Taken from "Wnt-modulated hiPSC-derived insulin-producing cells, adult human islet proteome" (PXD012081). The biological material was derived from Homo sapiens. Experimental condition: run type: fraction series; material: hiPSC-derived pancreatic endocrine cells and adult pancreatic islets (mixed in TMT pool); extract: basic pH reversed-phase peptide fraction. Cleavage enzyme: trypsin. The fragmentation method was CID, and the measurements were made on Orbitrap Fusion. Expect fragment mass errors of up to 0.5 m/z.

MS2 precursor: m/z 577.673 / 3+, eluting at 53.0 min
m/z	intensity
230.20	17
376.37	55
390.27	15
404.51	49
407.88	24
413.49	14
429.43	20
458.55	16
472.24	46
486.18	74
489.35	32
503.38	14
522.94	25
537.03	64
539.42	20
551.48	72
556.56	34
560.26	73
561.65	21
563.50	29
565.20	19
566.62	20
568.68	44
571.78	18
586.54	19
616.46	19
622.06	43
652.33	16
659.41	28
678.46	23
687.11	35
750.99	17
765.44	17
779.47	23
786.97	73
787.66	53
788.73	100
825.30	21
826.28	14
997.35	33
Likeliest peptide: [+229.1629]-EGRLEEEVALK[+229.1629]
Posterior probability: 99%
PTMs: a TMT 6/10/11-plex tag on the N-terminus and a TMT 6/10/11-plex tag on K11
Chemical formula: C70[13C]8H133N17[15N]2O24
Calculated monoisotopic mass: 1729.9980 Da
Explained intensity: 40%
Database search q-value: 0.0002
Protein: Serine/threonine-protein phosphatase 2B catalytic subunit gamma isoform (PPP3CC, P48454)
Location: 49-59
Taxon: Homo sapiens
Measured neutral mass: 1729.997 Da
Order taken from the database: G2-E5
Peak labels: 376.37 y1 +K[+229.1629], 489.35 y2 +L, 560.26 y3 +A, 659.41 y4 +V, 788.73 y5 +E, 687.11 y10++, 458.55 y10+++, 407.88 b5++, 472.24 b6++ +E, 537.03 b7++ +E, 586.54 b8++ +V, 622.06 b9++ +A